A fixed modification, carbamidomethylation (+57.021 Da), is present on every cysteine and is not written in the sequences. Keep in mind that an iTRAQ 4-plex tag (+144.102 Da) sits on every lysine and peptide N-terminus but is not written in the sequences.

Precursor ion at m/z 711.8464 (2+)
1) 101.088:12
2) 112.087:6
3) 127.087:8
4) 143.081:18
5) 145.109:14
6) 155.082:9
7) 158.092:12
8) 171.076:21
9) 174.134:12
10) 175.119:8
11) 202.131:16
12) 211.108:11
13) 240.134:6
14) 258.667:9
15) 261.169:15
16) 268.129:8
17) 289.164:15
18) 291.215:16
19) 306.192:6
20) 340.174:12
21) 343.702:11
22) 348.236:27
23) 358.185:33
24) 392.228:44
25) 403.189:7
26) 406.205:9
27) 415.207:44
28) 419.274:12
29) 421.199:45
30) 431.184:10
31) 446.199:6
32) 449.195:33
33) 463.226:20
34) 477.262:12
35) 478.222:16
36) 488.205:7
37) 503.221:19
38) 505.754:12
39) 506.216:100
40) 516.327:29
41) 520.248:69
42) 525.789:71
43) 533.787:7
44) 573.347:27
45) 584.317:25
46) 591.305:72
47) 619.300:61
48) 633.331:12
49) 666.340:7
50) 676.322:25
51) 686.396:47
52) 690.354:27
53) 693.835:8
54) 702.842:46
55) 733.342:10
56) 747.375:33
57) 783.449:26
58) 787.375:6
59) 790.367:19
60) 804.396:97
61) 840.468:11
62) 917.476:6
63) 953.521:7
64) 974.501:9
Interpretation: GSCGIGGGIGGGSSR (prob. 0.99)
Molecular formula: C52[13C]3H95N20[15N]O21S
Monoisotopic mass: 1421.6803 Da
Precursor mass error: -1.4 ppm
Backbone bonds with an ion: 12 of 14
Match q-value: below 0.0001
Measured neutral mass: 1421.678 Da
Stretches of unproven order: G12-S14
Annotation:
506.216: b4
804.396: y10
591.305: a5
520.248: y6
619.300: b5
702.842: precursor-H2O^2
421.199: a3
449.195: b3
747.375: y9
690.354: y8
676.322: b6
463.226: y5
503.221: y6-NH3
790.367: b8
478.222: a4
202.131: b1
261.169: a2
289.164: b2
145.109: intact tag
174.134: a1
158.092: y1-NH3
633.331: y7
733.342: b7
431.184: b3-H2O
974.501: y12
406.205: y4
175.119: y1
488.205: b4-H2O
446.199: y5-NH3
787.375: y10-NH3
917.476: y11
112.087: Imm-R-NH3

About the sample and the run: Sample origin: Homo sapiens. Experimental condition: material: brain vessel tissue; groups in itraq mix: control and three intracranial aneurysm subgroups (pooled). The digest was prepared with trypsin. The instrument in this experiment was LTQ Orbitrap; ions were fragmented by HCD.